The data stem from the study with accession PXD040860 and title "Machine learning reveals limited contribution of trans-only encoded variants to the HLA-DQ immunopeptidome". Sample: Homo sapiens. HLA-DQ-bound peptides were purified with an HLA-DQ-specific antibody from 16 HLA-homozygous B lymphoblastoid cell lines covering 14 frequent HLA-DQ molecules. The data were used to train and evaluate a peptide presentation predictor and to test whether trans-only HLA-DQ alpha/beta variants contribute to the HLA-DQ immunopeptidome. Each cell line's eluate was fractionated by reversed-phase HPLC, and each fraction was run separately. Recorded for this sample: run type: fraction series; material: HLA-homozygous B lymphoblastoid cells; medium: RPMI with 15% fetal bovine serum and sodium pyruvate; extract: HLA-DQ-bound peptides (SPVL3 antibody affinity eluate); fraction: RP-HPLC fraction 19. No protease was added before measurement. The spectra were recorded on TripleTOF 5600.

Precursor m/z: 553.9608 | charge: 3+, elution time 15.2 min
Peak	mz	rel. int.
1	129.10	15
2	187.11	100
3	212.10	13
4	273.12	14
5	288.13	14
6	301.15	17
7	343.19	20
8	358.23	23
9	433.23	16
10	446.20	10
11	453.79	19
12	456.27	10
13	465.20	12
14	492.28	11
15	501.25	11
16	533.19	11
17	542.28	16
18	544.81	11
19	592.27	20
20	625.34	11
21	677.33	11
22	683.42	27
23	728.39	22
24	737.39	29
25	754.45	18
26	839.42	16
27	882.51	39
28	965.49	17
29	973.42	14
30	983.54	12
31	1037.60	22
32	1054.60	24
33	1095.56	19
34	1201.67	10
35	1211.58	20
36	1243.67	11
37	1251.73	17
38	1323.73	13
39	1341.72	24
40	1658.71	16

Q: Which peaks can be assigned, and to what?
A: [(187.11, "y2"), (882.51, "b8"), (737.39, "b14++"), (1054.60, "b10"), (1341.72, "b13-H2O"), (728.39, "b14-H2O++"), (343.19, "b3"), (754.45, "b7"), (301.15, "y3"), (273.12, "int SAN"), (212.10, "int NP"), (983.54, "b9"), (677.33, "y7"), (492.28, "b9++"), (1201.67, "b11")]

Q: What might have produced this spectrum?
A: VDKVIQAQTAFSANPA [99%]

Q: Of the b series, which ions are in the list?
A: b3, b7, b8, b9, b10, b11 and b14.

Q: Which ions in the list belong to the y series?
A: y2, y3 and y7.

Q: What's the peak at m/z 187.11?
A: For m/z 187.11, the assignment is y2: the last 2 residues (PA), charge 1+.